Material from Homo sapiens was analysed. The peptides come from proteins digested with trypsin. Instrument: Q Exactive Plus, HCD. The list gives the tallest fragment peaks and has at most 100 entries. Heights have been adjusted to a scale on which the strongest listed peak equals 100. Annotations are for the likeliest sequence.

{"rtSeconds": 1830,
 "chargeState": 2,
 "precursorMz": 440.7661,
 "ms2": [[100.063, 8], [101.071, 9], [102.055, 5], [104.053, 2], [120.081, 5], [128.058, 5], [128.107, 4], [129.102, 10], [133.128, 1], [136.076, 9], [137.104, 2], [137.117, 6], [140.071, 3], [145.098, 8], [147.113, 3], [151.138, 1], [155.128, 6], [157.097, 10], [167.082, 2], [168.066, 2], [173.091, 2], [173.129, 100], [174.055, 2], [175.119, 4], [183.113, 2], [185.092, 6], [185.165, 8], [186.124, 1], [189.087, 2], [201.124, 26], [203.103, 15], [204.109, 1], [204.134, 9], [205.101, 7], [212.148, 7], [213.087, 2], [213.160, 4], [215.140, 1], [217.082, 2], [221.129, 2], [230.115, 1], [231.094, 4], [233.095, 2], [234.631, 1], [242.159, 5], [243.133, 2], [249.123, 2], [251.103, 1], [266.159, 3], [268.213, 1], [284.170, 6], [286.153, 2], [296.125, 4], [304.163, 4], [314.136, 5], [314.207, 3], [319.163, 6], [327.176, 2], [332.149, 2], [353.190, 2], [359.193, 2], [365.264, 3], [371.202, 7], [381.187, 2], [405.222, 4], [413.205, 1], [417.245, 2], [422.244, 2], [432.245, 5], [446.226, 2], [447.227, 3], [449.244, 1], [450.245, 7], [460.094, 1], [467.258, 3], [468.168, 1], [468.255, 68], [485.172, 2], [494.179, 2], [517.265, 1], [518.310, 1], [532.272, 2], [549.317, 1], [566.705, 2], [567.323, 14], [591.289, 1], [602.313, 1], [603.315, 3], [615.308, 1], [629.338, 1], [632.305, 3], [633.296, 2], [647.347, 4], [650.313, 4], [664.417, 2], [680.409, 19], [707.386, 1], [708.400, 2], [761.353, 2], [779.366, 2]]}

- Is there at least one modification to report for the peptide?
  Yes, it carries a heavy SILAC label on K8.

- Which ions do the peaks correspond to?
  immonium E (102.06), y1-H2O (137.12), y1 (155.13), internal PS-CO (157.10), internal PS-H2O (167.08), a2 (173.13), b2-H2O (183.11), internal PS (185.09), internal VI-CO (185.17), internal SE-CO (189.09), b2 (201.12), internal VI (213.16), internal SE (217.08), y4 2+ (234.63), y2-H2O (266.16), y2 (284.17), internal PSE-H2O (296.13), internal PSE (314.14), b3 (314.21), y3-H2O (353.19), y3 (371.20), internal VPSE (413.21), y4-H2O (450.25), y4 (468.26), y5-H2O (549.32), y5 (567.32), y6 (680.41), b7-H2O (708.40)

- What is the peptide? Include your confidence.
  1. TVIVPSEK(+8) - 0.99

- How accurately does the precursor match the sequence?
  From the calculated m/z, 440.7651, an error of +2.2 ppm follows.